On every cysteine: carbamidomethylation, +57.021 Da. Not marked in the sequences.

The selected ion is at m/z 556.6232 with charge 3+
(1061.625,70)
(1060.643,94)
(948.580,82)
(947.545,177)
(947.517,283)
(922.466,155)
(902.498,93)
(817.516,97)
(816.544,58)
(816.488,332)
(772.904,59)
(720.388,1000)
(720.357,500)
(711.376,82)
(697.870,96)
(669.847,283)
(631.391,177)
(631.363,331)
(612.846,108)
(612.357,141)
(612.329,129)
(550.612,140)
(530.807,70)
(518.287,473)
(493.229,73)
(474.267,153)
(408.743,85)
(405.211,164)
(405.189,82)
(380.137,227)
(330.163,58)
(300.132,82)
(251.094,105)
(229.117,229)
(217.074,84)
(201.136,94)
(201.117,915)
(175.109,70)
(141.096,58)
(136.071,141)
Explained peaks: y(8) at 902.498; y(12)++ at 669.847; y(13)++ +T at 720.388; b(2) +DL at 229.117; b(3) +T at 330.163; y(13)-H2O++ at 711.376; precursor-H2O+++ at 550.612
Plausible peptides:
#1 DLTNKHGIEDIGDIK: 60%
Neutral mass: 1666.848 Da

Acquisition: Taxon: Homo sapiens. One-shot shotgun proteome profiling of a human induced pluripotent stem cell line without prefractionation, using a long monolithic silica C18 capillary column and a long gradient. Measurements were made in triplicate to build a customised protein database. Proteins were digested with trypsin. Run on TripleTOF 5600.